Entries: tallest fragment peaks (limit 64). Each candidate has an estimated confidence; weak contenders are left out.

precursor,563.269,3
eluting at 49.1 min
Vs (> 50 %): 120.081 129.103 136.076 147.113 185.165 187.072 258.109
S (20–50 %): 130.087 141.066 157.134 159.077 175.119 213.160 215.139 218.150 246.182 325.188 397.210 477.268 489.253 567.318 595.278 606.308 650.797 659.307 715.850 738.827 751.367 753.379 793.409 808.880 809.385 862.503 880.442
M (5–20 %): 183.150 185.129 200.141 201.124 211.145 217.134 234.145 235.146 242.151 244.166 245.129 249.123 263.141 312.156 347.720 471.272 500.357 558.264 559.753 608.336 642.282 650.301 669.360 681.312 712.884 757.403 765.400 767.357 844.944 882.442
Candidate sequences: unassigned
Observed mass: 1686.785 Da

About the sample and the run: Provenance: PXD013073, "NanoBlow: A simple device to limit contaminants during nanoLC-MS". Sample origin: Mus musculus. Sample details: material: brain tryptic digest; dose: 100 ng peptide injected. Enzyme used for proteolysis: trypsin. Spectra were acquired by HCD fragmentation; the instrument was Q Exactive.